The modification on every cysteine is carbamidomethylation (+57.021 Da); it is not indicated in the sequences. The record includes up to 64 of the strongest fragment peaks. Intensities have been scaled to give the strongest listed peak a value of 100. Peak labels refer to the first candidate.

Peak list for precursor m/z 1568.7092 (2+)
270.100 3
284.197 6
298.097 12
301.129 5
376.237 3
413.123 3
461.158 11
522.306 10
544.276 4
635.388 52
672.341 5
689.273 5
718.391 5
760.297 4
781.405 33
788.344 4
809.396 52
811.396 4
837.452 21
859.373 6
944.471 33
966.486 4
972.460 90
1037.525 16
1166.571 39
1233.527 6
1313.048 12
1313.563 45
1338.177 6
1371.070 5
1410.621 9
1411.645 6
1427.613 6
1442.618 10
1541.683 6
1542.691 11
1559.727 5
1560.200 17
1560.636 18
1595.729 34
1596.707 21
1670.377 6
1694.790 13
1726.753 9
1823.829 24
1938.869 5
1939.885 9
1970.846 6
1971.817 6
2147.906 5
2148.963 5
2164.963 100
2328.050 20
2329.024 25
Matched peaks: 522.306 -> y4; 635.388 -> y5 +I; 837.452 -> y7 +SD; 966.486 -> y8 +E; 1037.525 -> y9 +A; 1166.571 -> y10 +E; 1410.621 -> y12 +ED; 1595.729 -> y14 +GQ; 1694.790 -> y15 +V; 1823.829 -> y16 +E; 1938.869 -> y17 +D; 2164.963 -> y19 +PE; 2328.050 -> y20 +Y; 1313.048 -> y22++ +CH; 284.197 -> b3 +ALV; 672.341 -> b6 +LDC; 809.396 -> b7 +H; 972.460 -> b8 +Y; 1313.563 -> b11 +PED; 1442.618 -> b12 +E; 1541.683 -> b13 +V; 1726.753 -> b15 +GQ; 1970.846 -> b17 +ED; 2147.906 -> y19-NH3; 781.405 -> a7; 944.471 -> a8; 1559.727 -> precursor-H2O++; 1560.200 -> precursor-NH3++; 270.100 -> int CH-CO; 298.097 -> int CH; 301.129 -> int HY; 413.123 -> int DCH; 461.158 -> int CHY; 1542.691 -> b13 13C; 1939.885 -> y17 13C
Peptide candidates:
- ALVLDCHYPEDEVGQEDEAESDIFSIR [confident]
Precursor error: +1.9 ppm
From protein: Complement component 1 Q subcomponent-binding protein, mitochondrial (C1QBP, Q07021)
Protein positions: 181-207
Neutral mass: 3135.404 Da

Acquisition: The sample was obtained from Homo sapiens. Experimental condition: strain: HEK293T; material: cells; treatment: paclitaxel (mitotic arrest); time: mitosis; medium: DMEM with 10% fetal bovine serum; extract: anti-FLAG immunoprecipitation, in-gel digest. Protein digestion was performed with trypsin. Tandem mass spectra were obtained on Q Exactive HF by means of HCD fragmentation.